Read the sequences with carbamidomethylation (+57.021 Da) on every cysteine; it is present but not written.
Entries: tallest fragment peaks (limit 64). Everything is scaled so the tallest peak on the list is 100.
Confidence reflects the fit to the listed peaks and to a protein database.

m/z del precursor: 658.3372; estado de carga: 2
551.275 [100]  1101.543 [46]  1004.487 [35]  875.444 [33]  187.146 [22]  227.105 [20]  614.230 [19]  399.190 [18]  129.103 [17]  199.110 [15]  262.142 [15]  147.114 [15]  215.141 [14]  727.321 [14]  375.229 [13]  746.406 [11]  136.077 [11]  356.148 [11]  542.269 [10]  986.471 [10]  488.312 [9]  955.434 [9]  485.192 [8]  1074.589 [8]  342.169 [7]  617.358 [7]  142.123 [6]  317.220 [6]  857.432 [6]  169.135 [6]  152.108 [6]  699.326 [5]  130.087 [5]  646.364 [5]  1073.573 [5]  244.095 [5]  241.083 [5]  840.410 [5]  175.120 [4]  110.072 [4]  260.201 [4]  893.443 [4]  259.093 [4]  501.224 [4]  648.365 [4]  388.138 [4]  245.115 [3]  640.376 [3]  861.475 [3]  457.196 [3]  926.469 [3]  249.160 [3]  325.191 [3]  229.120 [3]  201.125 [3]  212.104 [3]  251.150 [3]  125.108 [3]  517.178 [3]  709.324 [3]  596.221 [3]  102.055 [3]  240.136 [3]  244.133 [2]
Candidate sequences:
* LTPEEEEILN(deam)K [99%]
PTMs: deamidation on N10
Calculated mass: 1314.6555 Da
Precursor mass error: +3.3 ppm
Cleavages seen: 9 of 10
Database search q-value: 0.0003
Protein: Small ribosomal subunit protein eS8 (RPS8, P62241)
Residues: 129-139
Precursor neutral mass: 1314.660 Da
Order not shown by the fragments: L1-T2
Fragment matches: 147.114 y1, 262.142 y2, 375.229 y3, 488.312 y4, 617.358 y5, 746.406 y6, 875.444 y7, 1004.487 y8, 1101.543 y9, 551.275 y9^2, 215.141 b2, 699.326 b6, 129.103 y1-H2O, 130.087 y1-NH3, 244.133 y2-H2O, 245.115 y2-NH3, 857.432 y7-H2O, 986.471 y8-H2O, 542.269 y9-H2O^2, 187.146 a2, 199.110 internal TP, 201.125 internal LN(deam)-CO, 227.105 internal PE, 229.120 internal LN(deam), 241.083 internal EE-H2O, 259.093 internal EE, 356.148 internal PEE, 388.138 internal EEE, 457.196 internal TPEE, 485.192 internal PEEE, 501.224 internal EEEI, 727.321 internal PEEEEI, 102.055 imm E

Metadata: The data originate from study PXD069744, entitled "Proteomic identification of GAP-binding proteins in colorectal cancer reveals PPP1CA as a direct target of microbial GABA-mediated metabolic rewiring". Organism of origin: Homo sapiens. Recorded for this sample: strain: RKO; material: cell lysate; health: colorectal cancer; treatment: vehicle (DMSO). Protease used: trypsin. Recorded with HCD fragmentation (instrument: Orbitrap Fusion Lumos).